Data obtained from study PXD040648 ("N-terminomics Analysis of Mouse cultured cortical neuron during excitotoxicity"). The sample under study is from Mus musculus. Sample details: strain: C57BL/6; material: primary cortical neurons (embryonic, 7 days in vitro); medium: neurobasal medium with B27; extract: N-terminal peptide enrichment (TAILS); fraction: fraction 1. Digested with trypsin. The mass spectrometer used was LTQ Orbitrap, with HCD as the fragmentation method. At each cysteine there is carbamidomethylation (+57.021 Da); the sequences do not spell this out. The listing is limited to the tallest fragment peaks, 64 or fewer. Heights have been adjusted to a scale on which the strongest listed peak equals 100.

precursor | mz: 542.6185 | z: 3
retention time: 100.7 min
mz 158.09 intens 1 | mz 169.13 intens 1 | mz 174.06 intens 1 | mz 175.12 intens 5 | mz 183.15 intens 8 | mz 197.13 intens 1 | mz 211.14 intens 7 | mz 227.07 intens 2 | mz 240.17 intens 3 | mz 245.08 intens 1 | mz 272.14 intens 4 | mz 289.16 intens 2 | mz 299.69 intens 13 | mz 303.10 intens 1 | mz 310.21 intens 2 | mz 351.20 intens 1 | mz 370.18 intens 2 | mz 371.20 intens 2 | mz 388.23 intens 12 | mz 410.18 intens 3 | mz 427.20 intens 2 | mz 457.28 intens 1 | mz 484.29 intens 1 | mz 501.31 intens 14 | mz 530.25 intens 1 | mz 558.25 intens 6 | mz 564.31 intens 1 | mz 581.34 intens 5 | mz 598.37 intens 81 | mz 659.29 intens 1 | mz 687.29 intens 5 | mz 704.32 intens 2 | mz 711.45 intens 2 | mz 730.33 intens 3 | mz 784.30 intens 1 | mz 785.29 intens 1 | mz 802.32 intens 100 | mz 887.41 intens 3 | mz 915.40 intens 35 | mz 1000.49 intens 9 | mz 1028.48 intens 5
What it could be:
  [Acetyl]-GNRGMEDLIPLVNR: near certain
Modifications: acetylation on the N-terminus
Molecular formula: C68H116N22O22S
Theoretical neutral mass: 1624.8355 Da
Share of listed intensity explained: 95%
Bonds covered: 11 of 13
Protein match: Dynamin-1 (Dnm1, P39053)
Residues: 2-15
Neutral mass: 1624.834 Da
Stretches of unproven order: G1-R3
Identified fragments: y1 (175.12), y2 (289.16), y3 (388.23), y4 (501.31), y5 (598.37), y5++ (299.69), y6 (711.45), b3 (370.18), b4 (427.20), b5 (558.25), b6 (687.29), b7 (802.32), b8 (915.40), b9 (1028.48), y1-NH3 (158.09), y2-NH3 (272.14), y3-NH3 (371.20), y4-NH3 (484.29), y5-NH3 (581.34), b4-NH3 (410.18), b7-H2O (784.30), b7-NH3 (785.29), a5 (530.25), a6 (659.29), a8 (887.41), a9 (1000.49), internal IP-CO (183.15), internal IP (211.14), internal ED-H2O (227.07), internal ED (245.08), internal PLV (310.21)